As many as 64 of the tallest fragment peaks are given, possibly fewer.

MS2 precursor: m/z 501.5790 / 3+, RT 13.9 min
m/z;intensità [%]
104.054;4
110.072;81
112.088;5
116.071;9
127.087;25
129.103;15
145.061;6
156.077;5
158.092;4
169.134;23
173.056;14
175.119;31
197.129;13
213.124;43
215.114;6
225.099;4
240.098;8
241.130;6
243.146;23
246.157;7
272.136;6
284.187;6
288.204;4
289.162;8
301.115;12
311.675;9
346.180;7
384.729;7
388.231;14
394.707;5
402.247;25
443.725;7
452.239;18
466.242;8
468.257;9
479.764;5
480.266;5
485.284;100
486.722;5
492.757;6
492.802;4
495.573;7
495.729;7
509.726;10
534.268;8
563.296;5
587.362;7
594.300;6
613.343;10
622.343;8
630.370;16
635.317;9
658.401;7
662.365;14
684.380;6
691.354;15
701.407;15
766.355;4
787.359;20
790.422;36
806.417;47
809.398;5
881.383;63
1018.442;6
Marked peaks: 175.12 is y(1), 289.16 is y(2), 388.23 is y(3), 485.28 is y(4), 243.15 is y(4)(2+), 622.34 is y(5), 311.68 is y(5)(2+), 534.27 is b(4), 635.32 is b(5), 766.36 is b(6), 881.38 is b(7), 1018.44 is b(8), 509.73 is b(8)(2+), 158.09 is y(1)-NH3, 272.14 is y(2)-NH3, 468.26 is y(4)-NH3, 241.13 is b(2)-NH3, 495.57 is precursor-H2O(3+), 169.13 is int. PV-CO, 197.13 is int. PV, 104.05 is M immonium, 110.07 is H immonium, 112.09 is R-NH3 immonium
Suggested sequence: TRFETMDHPVNR
Certainty: 99%
Other possibilities: n/a
Modified residues: none; Intensity explained: 48%; Bonds covered: 8 of 11; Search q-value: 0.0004; Organism: Candidatus Nitrospira; Precursor neutral mass: 1501.715 Da; Order taken from the database: T1-E4

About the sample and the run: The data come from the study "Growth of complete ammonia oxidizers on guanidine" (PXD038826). The sample analysed here came from Candidatus Nitrospira inopinata. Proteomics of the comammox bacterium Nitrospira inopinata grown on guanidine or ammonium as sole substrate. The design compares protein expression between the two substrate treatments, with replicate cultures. Enzymatic digestion was performed using trypsin. These are HCD spectra acquired on Q Exactive HF.